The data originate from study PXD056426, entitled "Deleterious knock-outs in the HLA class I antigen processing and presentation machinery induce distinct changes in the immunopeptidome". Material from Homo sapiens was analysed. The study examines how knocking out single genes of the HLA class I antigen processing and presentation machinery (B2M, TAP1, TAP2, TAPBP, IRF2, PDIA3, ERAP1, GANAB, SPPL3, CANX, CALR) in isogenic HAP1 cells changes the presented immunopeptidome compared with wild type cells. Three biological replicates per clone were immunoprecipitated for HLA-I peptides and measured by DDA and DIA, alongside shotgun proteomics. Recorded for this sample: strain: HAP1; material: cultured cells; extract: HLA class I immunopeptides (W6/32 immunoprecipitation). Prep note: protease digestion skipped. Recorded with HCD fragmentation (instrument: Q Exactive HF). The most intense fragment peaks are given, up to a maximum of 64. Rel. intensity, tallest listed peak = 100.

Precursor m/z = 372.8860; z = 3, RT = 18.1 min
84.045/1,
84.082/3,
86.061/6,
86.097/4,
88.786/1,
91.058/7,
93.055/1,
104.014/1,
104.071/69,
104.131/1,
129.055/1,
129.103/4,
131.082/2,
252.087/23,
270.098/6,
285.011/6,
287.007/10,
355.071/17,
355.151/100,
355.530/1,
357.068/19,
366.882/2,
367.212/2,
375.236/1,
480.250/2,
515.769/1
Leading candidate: QELKDKSRL
How sure: about even
What each peak is:
84.045/1 imm(E-H2O),
84.082/3 imm(K-NH3),
86.061/6 unassigned,
86.097/4 imm(L/I),
88.786/1 unassigned,
91.058/7 unassigned,
93.055/1 unassigned,
104.014/1 unassigned,
104.071/69 unassigned,
104.131/1 unassigned,
129.055/1 unassigned,
129.103/4 unassigned,
131.082/2 unassigned,
252.087/23 unassigned,
270.098/6 unassigned,
285.011/6 unassigned,
287.007/10 unassigned,
355.071/17 unassigned,
355.151/100 unassigned,
355.530/1 unassigned,
357.068/19 unassigned,
366.882/2 prec-H2O³⁺,
367.212/2 prec-NH3³⁺,
375.236/1 y3,
480.250/2 unassigned,
515.769/1 unassigned